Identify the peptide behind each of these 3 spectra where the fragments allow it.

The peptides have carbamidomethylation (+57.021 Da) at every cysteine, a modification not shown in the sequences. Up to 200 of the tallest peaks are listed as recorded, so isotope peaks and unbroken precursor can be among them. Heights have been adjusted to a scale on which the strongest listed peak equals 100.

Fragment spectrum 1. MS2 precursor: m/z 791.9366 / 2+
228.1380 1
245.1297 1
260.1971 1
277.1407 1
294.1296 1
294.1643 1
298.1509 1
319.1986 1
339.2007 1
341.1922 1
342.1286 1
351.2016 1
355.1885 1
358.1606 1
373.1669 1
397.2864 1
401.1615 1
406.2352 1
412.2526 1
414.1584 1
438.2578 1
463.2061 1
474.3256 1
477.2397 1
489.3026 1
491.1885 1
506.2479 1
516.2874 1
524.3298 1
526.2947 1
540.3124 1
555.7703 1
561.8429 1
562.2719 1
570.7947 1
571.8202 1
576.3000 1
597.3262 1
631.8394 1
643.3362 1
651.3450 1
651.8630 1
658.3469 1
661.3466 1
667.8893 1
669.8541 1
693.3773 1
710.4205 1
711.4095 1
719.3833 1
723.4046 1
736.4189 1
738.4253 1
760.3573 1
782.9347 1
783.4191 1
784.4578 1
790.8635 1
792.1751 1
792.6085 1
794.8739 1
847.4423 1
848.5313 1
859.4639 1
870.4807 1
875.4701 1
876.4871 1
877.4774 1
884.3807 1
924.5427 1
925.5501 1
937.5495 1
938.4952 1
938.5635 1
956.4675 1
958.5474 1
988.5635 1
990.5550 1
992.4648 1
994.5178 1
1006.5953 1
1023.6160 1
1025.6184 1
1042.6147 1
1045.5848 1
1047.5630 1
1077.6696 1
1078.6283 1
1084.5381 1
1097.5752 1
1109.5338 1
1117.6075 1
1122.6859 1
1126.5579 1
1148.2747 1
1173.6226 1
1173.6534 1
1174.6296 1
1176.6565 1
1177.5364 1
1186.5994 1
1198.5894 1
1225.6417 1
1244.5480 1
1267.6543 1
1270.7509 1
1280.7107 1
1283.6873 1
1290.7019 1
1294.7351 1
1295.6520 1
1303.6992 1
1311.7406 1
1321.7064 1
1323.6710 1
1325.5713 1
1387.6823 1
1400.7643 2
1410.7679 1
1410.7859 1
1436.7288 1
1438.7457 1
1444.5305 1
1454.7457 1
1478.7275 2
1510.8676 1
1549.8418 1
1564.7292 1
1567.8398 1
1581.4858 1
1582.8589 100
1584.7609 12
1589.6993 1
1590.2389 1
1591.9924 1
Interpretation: HRPDLIDFDK(hib)LK (prob. 35%); alternatively HRPDLIDFDKLK(hib) (prob. 5%)
Identified fragments (best match): p 1582.8589, p-NH3++ 783.4191, b9 1109.5338, p-H2O++ 782.9347, b10 1323.6710, b7 847.4423, y5-NH3 719.3833, y5 736.4189, b4 506.2479, b2 294.1643, y3 474.3256, y11++ 723.4046, b8 994.5178, b2-NH3 277.1407, y2 260.1971, b11 1436.7288

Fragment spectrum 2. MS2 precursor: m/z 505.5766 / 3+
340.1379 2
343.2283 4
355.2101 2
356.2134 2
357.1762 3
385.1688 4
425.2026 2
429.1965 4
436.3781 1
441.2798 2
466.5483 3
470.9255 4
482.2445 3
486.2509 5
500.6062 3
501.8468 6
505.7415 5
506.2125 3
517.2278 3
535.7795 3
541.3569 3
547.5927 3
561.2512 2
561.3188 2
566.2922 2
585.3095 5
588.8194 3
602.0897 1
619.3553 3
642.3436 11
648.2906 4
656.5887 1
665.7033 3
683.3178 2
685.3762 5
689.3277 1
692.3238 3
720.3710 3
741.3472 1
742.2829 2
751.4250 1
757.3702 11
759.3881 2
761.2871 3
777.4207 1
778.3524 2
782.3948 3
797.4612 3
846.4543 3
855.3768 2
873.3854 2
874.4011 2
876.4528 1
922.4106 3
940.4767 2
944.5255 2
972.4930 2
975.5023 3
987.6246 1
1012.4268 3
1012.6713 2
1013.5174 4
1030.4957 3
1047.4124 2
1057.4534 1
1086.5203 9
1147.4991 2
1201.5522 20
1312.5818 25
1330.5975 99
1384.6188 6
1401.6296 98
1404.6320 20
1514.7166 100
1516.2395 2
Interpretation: LAEDDK(hib)DGVMAHK (prob. 90%)
Mass error: -0.2 ppm
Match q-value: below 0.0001
Order taken from the database: D5-K6, A11-K13
Identified fragments: p 1514.7166, y11 1330.5975, y12 1401.6296, y11-H2O 1312.5818, y10 1201.5522, y7 757.3702, y6 642.3436, y9 1086.5203, y12-NH3 1384.6188, y4 486.2509, y5 585.3095, b4 429.1965, y12-H2O++ 692.3238, b7 873.3854, b7-H2O 855.3768, y3 355.2101

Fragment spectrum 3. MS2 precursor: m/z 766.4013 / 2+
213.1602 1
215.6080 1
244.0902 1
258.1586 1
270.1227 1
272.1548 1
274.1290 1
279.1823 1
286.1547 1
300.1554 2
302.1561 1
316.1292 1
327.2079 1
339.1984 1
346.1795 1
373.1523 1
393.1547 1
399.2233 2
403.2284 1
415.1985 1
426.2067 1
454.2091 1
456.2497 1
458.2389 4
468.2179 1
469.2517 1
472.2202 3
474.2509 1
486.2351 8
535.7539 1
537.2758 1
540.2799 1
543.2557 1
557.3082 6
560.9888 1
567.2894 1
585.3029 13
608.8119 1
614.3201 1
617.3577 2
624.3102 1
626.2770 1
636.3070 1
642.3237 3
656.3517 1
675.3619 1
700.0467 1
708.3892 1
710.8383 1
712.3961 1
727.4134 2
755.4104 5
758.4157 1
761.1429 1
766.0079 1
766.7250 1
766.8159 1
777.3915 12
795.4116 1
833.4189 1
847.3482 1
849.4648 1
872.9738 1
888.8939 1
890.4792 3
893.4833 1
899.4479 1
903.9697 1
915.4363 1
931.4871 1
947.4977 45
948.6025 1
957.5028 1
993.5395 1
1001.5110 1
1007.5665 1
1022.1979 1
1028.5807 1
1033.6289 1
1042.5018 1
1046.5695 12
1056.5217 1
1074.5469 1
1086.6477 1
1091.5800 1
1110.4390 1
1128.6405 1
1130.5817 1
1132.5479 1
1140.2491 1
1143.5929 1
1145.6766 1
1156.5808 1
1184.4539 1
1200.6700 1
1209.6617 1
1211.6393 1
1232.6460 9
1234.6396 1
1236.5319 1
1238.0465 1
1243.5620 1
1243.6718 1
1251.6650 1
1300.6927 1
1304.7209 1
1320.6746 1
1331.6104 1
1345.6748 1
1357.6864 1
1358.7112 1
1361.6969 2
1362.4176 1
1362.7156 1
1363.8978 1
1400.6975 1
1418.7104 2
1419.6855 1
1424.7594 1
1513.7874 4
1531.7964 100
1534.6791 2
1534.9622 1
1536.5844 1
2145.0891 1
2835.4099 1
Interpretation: LGEWVGLCK(hib)IDR (prob. 90%)
Mass error: +1.0 ppm
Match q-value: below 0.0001
Order taken from the database: I10-D11
Identified fragments: p 1531.7964, y7 947.4977, b5 585.3029, y5 777.3915, y8 1046.5695, y9 1232.6460, b4 486.2351, a5 557.3082, b7 755.4104, a4 458.2389, y6 890.4792, b6 642.3237, internal GEWV 472.2202, y11 1418.7104, y10 1361.6969, a7 727.4134, b3 300.1554, y4 617.3577, internal GEW 373.1523, b5-H2O 567.2894, y3 403.2284, b6-H2O 624.3102, b8 915.4363, y11-H2O 1400.6975, y7++ 474.2509, internal EWV 415.1985, internal WV-CO 258.1586, internal WV 286.1547, b11 1357.6864, internal EW 316.1292

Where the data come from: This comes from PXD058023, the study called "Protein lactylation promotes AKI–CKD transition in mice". The sample was sourced from Mus musculus. The study asks whether protein lactylation drives the transition from acute kidney injury to chronic kidney disease in mice. Severe and moderate ischemic AKI models (35 or 25 min bilateral renal ischemia) were compared, and the lactylome of kidney tissue was profiled over time after injury. For digestion, trypsin was used. The instrument was timsTOF Pro. Peaks come from MaxQuant's processed lists, in which most multiply charged fragments are given as 1+.